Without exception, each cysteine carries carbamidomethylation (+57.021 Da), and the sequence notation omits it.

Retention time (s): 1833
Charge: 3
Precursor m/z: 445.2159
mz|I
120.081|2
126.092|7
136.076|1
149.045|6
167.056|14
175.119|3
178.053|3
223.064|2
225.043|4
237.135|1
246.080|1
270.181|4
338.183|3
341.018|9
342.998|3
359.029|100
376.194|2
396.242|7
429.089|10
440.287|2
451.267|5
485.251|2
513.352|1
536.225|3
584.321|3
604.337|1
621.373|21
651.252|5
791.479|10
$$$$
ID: VHTFVVDCSNR (prob. 0.90)
Monoisotopic mass: 1332.6245 Da
Cleavages seen: 8 of 10
Organism: Homo sapiens
Neutral mass: 1332.626 Da
Ion assignments:
651.252	y5
338.183	b3
536.225	y4
175.119	y1
584.321	b5
485.251	b4
376.194	y3
120.081	immonium F
237.135	b2

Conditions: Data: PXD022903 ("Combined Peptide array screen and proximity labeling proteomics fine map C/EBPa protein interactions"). Organism(s): Homo sapiens. Conditions of this sample: strain: NB4; material: cells; extract: neutravidin pulldown of biotinylated proteins; method: BioID, label-free DDA, Q Exactive HF-X. Proteolytic enzyme: trypsin. Fragmentation mode: HCD.